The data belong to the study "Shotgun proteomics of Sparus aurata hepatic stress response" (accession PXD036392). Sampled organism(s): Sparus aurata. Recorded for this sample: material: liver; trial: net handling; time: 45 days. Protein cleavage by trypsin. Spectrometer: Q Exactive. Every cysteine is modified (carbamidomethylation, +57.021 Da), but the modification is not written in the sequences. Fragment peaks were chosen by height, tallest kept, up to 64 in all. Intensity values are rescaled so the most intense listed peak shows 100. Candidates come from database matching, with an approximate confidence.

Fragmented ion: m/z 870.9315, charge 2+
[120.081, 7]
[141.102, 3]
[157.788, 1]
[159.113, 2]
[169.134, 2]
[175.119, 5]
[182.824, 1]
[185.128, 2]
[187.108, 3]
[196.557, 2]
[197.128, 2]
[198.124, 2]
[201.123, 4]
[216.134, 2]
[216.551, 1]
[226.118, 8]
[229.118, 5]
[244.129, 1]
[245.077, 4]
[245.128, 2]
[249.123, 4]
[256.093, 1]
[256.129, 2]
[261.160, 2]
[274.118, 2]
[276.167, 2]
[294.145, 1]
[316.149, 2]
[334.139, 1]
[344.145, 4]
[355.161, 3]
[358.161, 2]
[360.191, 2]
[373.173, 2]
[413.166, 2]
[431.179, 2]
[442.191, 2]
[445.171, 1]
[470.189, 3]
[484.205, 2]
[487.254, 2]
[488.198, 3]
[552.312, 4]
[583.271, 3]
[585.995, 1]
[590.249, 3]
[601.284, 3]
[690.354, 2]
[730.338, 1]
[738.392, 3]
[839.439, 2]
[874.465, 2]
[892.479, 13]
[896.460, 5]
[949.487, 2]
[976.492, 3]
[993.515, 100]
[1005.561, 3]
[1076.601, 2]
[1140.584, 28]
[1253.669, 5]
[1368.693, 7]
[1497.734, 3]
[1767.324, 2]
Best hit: GSVEDLFPGTWYLTR, probability 99%
Molecular formula: C81H117N19O24; Calculated mass: 1739.8519 Da; Cleavages seen: 11 of 14; Protein match: Hydroxymethylglutaryl-CoA synthase (HMGCS1, A0A671Y364); Protein's organism: Sparus aurata; Measured neutral mass: 1739.848 Da; Residues whose order the peaks leave open: G1-V3, Y12-L13
Peak annotations:
  993.515 y8
  1140.584 y9
  226.118 b3-18
  120.081 immonium F
  1368.693 y11
  229.118 internal-VE
  1253.669 y10
  175.119 y1
  896.460 y7
  201.123 internal-VE-28
  344.145 internal-VED
  245.077 internal-ED
  552.312 y4
  1497.734 y12
  601.284 b6
  583.271 b6-18
  976.492 y8-17
  187.108 internal-SV
  355.161 b4-18
  738.392 y5
  488.198 b5
  470.189 b5-18
  276.167 y2
  159.113 internal-SV-28
  256.129 internal-PGT
  358.161 internal-EDL
  373.173 b4
  245.128 internal-FP
  431.179 internal-SVED
  839.439 y6
  216.134 a3
  261.160 internal-LF
  316.149 internal-SVE
  730.338 b7-18
  244.129 b3